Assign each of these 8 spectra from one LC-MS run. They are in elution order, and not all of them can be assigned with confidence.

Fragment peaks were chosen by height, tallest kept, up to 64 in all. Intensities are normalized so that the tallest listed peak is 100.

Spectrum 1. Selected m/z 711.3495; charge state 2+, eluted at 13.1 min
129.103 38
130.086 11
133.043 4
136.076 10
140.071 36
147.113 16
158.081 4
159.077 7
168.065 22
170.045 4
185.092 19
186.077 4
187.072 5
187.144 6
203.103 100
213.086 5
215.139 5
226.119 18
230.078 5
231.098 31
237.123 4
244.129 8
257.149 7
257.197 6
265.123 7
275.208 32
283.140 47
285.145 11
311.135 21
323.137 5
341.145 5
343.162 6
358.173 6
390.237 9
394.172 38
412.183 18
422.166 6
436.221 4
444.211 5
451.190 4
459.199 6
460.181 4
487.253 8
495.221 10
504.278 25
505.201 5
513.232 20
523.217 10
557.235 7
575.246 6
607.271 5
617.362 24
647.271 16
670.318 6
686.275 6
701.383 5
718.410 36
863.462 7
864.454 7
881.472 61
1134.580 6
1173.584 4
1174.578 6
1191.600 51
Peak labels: y(1)-18 (129.103), y(1)-17 (130.086), imm(Y) (136.076), y(1) (147.113), internal EG-28 (159.077), internal EG (187.072), internal TL-28 (187.144), a(2) (203.103), b(2)-18 (213.086), internal TL (215.139), internal ND (230.078), b(2) (231.098), internal DK (244.129), y(2)-18 (257.197), y(2) (275.208), internal GD[-18.0106]GV (311.135), internal LND (343.162), internal NDK (358.173), y(3) (390.237), internal TLND (444.211), y(4)-17 (487.253), y(4) (504.278), b(6)-18 (523.217), y(5) (617.362), b(7)-18 (686.275), y(6)-17 (701.383), y(6) (718.410), y(7)-18 (863.462), y(7)-17 (864.454), y(7) (881.472), y(10) (1134.580), y(11)-18 (1173.584), y(11)-17 (1174.578), y(11) (1191.600)
Match: TEGD[-18.0106]GVYTLNDKK, probability 85%
Share of listed intensity explained: 63% | Backbone bonds with an ion: 9 of 12 | Residues the ladder does not order: T1-E2, D4-V6

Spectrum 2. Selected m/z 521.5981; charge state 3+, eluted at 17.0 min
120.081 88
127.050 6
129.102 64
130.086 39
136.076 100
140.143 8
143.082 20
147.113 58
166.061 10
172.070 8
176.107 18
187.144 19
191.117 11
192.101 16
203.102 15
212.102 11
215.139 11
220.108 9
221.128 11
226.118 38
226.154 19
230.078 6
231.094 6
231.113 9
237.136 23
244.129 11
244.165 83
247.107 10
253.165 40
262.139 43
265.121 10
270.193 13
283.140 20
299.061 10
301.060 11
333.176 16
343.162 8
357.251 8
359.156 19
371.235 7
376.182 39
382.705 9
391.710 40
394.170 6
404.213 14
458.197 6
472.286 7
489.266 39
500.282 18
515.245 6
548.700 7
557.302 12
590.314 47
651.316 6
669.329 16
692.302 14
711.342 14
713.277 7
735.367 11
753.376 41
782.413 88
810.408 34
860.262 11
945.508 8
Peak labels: y(1)-18 (129.102), y(1)-17 (130.086), imm(Y) (136.076), y(1) (147.113), internal TL-28 (187.144), internal TL (215.139), internal ND (230.078), y(2)-18 (244.129), b(2)-17 (253.165), y(2) (262.139), b(2) (270.193), internal LND (343.162), y(3)-17 (359.156), b(3) (371.235), y(3) (376.182), a(4) (472.286), y(4) (489.266), b(4) (500.282), b(5) (557.302), y(5) (590.314), b(7) (711.342), y(6)-18 (735.367), y(6) (753.376), a(8) (782.413), b(8) (810.408)
Match: LRTEGD[-18.0106]GVYTLNDK, probability 85%
Share of listed intensity explained: 55% | Backbone bonds with an ion: 11 of 13 | Residues the ladder does not order: L1-R2, D6-G7

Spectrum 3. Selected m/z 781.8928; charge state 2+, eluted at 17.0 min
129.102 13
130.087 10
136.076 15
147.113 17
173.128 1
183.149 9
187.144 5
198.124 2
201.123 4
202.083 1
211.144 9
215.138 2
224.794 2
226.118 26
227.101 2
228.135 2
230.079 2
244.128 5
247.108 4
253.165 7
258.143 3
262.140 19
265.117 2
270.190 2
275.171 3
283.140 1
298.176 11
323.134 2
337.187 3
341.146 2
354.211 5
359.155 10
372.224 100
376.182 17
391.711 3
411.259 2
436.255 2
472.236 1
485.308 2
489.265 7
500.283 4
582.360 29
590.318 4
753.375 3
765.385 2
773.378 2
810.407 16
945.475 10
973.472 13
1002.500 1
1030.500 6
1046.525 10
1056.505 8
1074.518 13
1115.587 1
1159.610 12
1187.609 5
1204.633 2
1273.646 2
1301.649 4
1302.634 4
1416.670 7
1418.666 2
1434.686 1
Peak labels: y(1)-18 (129.102), y(1)-17 (130.087), imm(Y) (136.076), y(1) (147.113), y(2)-18 (244.128), b(2)-17 (253.165), y(2) (262.140), b(2) (270.190), b(3)-17 (354.211), y(3)-17 (359.155), y(3) (376.182), y(4)-17 (472.236), y(4) (489.265), b(4) (500.283), y(5) (590.318), y(6) (753.375), prec-17^2 (773.378), b(8) (810.407), a(9) (945.475), b(9) (973.472), a(10) (1046.525), b(10)-18 (1056.505), b(10) (1074.518), a(11) (1159.610), b(11) (1187.609), a(12) (1273.646), b(12) (1301.649), b(13) (1416.670)
Match: LRTEGD[-18.0106]GVYTLNDK, probability 80%

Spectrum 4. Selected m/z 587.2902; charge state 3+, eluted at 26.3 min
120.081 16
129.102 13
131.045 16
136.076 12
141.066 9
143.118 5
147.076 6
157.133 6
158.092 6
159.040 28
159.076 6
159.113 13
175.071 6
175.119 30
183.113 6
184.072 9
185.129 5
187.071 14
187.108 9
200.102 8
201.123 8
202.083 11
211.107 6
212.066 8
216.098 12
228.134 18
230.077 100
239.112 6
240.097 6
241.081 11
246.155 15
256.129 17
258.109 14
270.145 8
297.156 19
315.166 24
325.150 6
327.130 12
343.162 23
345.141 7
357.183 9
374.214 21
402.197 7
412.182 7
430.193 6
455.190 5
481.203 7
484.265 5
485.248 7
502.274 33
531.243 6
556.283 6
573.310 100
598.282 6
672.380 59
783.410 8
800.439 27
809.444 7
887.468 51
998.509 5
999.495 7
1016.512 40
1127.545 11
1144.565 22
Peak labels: a(1) (131.045), internal SS-28 (147.076), internal AL-28 (157.133), y(1)-17 (158.092), b(1) (159.040), internal SV-28 (159.113), internal SS (175.071), y(1) (175.119), internal LS-18 (183.113), internal AL (185.129), internal SV (187.108), internal AQ (200.102), internal LS (201.123), a(2) (202.083), b(2)-18 (212.066), internal SQ (216.098), internal VQ (228.134), b(2) (230.077), internal QE-18 (240.097), y(2) (246.155), internal QE (258.109), a(3) (315.166), b(3)-18 (325.150), internal QES-18 (327.130), b(3) (343.162), internal QES (345.141), y(3) (374.214), a(4) (402.197), b(4)-18 (412.182), b(4) (430.193), y(4)-18 (484.265), y(4)-17 (485.248), y(4) (502.274), y(5)-17 (556.283), y(5) (573.310), b(6)-18 (598.282), y(6) (672.380), y(7)-17 (783.410), y(7) (800.439), y(8) (887.468), y(9)-18 (998.509), y(9)-17 (999.495), y(9) (1016.512), y(10)-17 (1127.545), y(10) (1144.565)
Match: [+43.0058]-DALSSVQESQVAQQAR, probability 85%
Share of listed intensity explained: 82% | Backbone bonds with an ion: 14 of 15 | Protein match: Apolipoprotein C-III (APOC3, P02656) | Taxon: Homo sapiens | Residues the ladder does not order: S5-V6

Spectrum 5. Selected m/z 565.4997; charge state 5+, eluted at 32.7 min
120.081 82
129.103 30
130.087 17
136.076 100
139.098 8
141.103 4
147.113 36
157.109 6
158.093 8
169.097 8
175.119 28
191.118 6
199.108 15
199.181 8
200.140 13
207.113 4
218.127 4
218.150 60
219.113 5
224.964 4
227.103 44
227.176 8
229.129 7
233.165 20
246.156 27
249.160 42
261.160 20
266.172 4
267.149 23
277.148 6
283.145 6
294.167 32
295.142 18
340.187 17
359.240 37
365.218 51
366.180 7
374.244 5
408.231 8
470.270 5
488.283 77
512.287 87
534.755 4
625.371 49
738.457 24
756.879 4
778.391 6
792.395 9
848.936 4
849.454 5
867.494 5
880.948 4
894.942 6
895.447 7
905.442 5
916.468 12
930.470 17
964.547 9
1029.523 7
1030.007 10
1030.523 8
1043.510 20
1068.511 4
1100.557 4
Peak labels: imm(F) (120.081), y(1)-18 (129.103), y(1)-17 (130.087), imm(Y) (136.076), internal AP-28 (141.103), y(1) (147.113), internal AP (169.097), internal FA-28 (191.118), internal PE-28 (199.108), internal LL-28 (199.181), y(2)-18 (200.140), y(2) (218.150), internal FA (219.113), internal PE (227.103), internal LL (227.176), internal LF-28 (233.165), a(2) (249.160), internal LF (261.160), internal FF-28 (267.149), internal FF (295.142), internal PEL (340.187), y(3) (365.218), internal FFA (366.180), internal LLF (374.244), internal LFF (408.231), internal EIAR (470.270), y(4) (512.287), y(5) (625.371), y(6) (738.457), y(7) (867.494), b(13)^2 (894.942), b(13)^2 iso1 (895.447), b(14)^2 (930.470), y(8) (964.547), b(16)^2 (1043.510)
Match: YLYEIARRH[+15.9949]PYFYAPELLFFAK, probability 20% / YLYEIARRHP[+15.9949]YFYAPELLFFAK, probability 15%
The site of the modification is ambiguous.

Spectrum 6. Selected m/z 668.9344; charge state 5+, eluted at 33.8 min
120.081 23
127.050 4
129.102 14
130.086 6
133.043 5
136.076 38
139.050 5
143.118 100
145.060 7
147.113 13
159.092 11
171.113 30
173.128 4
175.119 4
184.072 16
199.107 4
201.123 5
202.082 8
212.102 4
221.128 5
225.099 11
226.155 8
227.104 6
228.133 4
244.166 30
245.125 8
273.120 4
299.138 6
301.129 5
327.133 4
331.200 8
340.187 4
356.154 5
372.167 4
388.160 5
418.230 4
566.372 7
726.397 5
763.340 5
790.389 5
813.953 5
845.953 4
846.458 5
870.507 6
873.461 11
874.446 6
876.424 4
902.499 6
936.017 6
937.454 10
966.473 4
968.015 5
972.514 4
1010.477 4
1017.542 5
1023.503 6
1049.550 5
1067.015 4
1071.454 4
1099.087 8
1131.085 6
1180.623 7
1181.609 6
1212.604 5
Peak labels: imm(F) (120.081), internal GS-18 (127.050), y(1)-18 (129.102), y(1)-17 (130.086), imm(Y) (136.076), a(2) (143.118), internal GS (145.060), y(1) (147.113), b(2) (171.113), internal LS-28 (173.128), internal GSG-18 (184.072), internal EP-28 (199.107), internal LS (201.123), internal GSG (202.082), internal SH (225.099), y(2)-18 (226.155), internal EP (227.104), b(3) (228.133), y(2) (244.166), internal GSGA (273.120), internal YY-28 (299.138), internal HY (301.129), internal YY (327.133), internal FSH (372.167), internal SHY (388.160), y(6) (790.389), y(14)-64^2 (813.953), y(14)^2 (845.953), y(14)^2 iso1 (846.458), y(7)-64 (873.461), y(15)^2 (902.499), y(16)-64^2 (936.017), y(7) (937.454), y(16)^2 (968.015), y(17)^2 (1049.550), y(18)-64^2 (1099.087), y(18)^2 (1131.085), y(19)^2 (1212.604)
Match: AVGSGATFSHYYYMILSRGQIVFM[+15.9949]NREPK via the M+2 peak, probability 90%
Share of listed intensity explained: 76% | Backbone bonds with an ion: 12 of 28 | Residues the ladder does not order: A1-V2, S4-H10, L16-V22, M24-E27

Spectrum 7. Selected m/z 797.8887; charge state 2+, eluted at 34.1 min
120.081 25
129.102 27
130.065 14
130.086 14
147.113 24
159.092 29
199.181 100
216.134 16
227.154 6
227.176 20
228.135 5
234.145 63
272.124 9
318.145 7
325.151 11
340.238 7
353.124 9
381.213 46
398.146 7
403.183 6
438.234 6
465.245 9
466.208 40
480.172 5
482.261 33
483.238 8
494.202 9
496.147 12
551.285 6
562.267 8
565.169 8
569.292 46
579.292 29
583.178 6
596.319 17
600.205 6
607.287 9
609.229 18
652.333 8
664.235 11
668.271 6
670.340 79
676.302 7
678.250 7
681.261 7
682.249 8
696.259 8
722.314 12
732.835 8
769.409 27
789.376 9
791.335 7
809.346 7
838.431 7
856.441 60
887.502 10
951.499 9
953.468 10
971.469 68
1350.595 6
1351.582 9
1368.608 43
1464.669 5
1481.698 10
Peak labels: imm(F) (120.081), y(1)-18 (129.102), y(1)-17 (130.086), y(1) (147.113), imm(W) (159.092), a(2) (199.181), y(2)-18 (216.134), b(2) (227.176), y(2) (234.145), internal LD[-18.0106]N (325.151), y(3) (381.213), internal D[-18.0106]NW (398.146), internal DSVT (403.183), b(4) (438.234), y(4) (482.261), y(5)-18 (551.285), y(5) (569.292), b(5)-17 (607.287), y(6)-18 (652.333), y(6) (670.340), b(6)-17 (722.314), y(13)-17^2 (732.835), y(7) (769.409), prec-17^2 (789.376), b(7)-17 (809.346), y(8)-18 (838.431), y(8) (856.441), y(9) (971.469), y(12)-18 (1350.595), y(12)-17 (1351.582), y(12) (1368.608), y(13)-17 (1464.669), y(13) (1481.698)
Match: LLD[-18.0106]NWDSVTSTFSK, probability 85%
Share of listed intensity explained: 72% | Backbone bonds with an ion: 12 of 13 | Protein match: Apolipoprotein A-I (APOA1, P02647) | Taxon: Homo sapiens | Residues the ladder does not order: D3-N4

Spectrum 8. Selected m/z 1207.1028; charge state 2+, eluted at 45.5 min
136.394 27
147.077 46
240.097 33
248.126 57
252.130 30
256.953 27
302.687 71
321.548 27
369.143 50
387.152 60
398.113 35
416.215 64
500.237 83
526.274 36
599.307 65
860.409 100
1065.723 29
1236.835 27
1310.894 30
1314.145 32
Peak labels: y(1) (147.077), b(3)-18 (240.097), y(2) (248.126), b(4)-18 (369.143), b(4) (387.152), y(4) (416.215), b(5) (500.237), b(6) (599.307), b(8) (860.409)
Match: [+27.9949]-AGTELVNFLSYFVELGTQPATQ, probability 40%

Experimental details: The sample was obtained from Homo sapiens. Enzyme: trypsin. The fragmentation method was HCD, and the measurements were made on Q Exactive HF.